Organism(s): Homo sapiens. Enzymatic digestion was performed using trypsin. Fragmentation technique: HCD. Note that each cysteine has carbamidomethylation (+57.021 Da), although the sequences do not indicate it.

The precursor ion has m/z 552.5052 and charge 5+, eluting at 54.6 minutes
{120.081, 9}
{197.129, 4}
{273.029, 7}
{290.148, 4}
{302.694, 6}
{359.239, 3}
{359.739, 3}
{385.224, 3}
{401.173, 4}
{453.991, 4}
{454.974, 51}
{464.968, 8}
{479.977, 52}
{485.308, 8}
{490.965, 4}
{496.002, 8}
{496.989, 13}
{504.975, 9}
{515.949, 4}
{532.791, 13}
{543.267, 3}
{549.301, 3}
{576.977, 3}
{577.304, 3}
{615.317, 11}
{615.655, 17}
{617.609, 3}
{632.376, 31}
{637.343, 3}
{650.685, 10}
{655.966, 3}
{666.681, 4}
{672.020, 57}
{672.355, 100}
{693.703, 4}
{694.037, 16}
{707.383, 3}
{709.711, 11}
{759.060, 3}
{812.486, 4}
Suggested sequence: SGKLVFLGLDNAGKTTLLHM[Oxidation]LKDDR, 0.90
Molecular formula: C121H204N34O37S; Theoretical neutral mass: 2757.4847 Da; Share of listed intensity explained: 50%; Precursor neutral mass: 2757.490 Da; Residues the ladder does not order: S1-V5, G8-L9, N11-D23, D24-R25
Assignments: y_2 290.148, y_15^3 576.977, y_16^3 615.317, y_18^3 672.020, y_19^3 709.711, b_5 485.308, b_6 632.376, imm F 120.081, y_16^3+i 615.655, y_18^3+i 672.355